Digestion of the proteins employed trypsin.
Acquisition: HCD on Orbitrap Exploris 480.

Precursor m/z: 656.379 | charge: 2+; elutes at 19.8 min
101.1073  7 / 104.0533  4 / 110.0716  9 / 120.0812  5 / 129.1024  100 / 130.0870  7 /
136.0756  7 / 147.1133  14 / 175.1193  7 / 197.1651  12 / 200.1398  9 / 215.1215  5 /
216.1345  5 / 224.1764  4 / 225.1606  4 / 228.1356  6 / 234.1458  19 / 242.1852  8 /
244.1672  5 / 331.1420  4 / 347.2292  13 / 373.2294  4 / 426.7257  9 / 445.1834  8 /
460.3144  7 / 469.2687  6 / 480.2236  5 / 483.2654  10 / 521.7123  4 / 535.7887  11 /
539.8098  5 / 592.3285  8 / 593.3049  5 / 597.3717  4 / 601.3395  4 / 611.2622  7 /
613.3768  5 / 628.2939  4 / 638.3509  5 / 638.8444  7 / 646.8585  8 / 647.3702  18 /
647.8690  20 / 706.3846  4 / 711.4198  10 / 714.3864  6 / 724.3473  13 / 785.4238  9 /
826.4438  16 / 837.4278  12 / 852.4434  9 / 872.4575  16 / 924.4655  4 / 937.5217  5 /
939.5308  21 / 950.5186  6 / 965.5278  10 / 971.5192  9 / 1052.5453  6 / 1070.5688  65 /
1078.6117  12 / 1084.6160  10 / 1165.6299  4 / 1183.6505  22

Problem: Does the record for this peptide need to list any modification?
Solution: No modifications to list.

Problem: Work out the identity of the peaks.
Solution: y1 = 147.1133, y2 = 234.1458, y3 = 347.2292, y4 = 460.3144, y5 = 597.3717, y6 = 711.4198, y7 = 826.4438, y8 = 939.5308, y9 = 1070.5688, y9(2+) = 535.7887, y10 = 1183.6505, y10(2+) = 592.3285, b2 = 242.1852, b3 = 373.2294, b5 = 601.3395, b7 = 852.4434, b7(2+) = 426.7257, b8 = 965.5278, b8(2+) = 483.2654, b9 = 1078.6117, b9(2+) = 539.8098, y1-H2O = 129.1024, y1-NH3 = 130.0870, y2-H2O = 216.1345, b2-H2O = 224.1764, b2-NH3 = 225.1606, a1 = 101.1073, precursor-H2O(2+) = 647.3702, precursor-NH3(2+) = 647.8690, int LDNH = 480.2236, M immonium = 104.0533, H immonium = 110.0716

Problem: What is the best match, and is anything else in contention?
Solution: KIMLDNHLLSK
ID confidence: 0.99
Close rivals: none close

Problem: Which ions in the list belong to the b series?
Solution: b2, b3, b5, b7, b8 and b9.

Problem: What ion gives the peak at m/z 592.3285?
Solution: m/z 592.3285 corresponds to y10(2+), i.e. the last 10 residues (IMLDNHLLSK), charge 2+.

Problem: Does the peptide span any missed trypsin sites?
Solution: No cut occurred after K1, so the count is 1.

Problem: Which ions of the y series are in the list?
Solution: y1, y2, y3, y4, y5, y6, y7, y8, y9 and y10.